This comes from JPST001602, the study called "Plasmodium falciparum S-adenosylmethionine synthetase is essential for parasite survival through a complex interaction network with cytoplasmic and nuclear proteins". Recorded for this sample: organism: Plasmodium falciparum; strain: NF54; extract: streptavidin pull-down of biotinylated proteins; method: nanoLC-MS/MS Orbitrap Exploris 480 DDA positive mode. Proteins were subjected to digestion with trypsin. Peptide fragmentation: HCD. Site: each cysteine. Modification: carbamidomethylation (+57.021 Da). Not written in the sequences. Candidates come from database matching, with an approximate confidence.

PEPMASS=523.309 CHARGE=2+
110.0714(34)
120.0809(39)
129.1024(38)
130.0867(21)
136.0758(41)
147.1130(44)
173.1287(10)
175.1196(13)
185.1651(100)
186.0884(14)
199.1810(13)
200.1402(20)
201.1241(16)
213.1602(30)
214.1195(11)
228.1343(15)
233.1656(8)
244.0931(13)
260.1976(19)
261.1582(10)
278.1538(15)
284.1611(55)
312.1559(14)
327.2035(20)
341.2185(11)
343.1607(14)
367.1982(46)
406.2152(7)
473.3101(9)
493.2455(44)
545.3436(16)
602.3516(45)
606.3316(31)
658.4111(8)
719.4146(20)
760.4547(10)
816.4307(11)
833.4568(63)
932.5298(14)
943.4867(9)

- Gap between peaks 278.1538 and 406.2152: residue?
  Observed difference: 128.0614. Matching residue: glutamine (Q). Residue mass: 128.0586.

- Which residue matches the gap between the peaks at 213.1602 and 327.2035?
  Measured gap 114.0433 versus residue mass 114.0429: a match to asparagine (N).

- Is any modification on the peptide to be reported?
  Nope.

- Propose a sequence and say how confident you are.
  IVNLISQMK, 0.99

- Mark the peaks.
  y1-H2O (129.1024), y1-NH3 (130.0867), y1 (147.1130), int(IS-CO) (173.1287), a2 (185.1651), int(NL-CO) (200.1402), int(IS) (201.1241), b2 (213.1602), int(VN) (214.1195), int(NL) (228.1343), y2 (278.1538), b3 (327.2035), int(NLI) (341.2185), y3 (406.2152), y4 (493.2455), y5 (606.3316), y6 (719.4146), y7-NH3 (816.4307), y7 (833.4568), y8 (932.5298)

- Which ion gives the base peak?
  Ion: a2. m/z: 185.1651. Corresponds to the first 2 residues (IV), charge 1+, minus CO.

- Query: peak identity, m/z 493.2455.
  The peak at m/z 493.2455 comes from y4, that is, the last 4 residues (SQMK), charge 1+.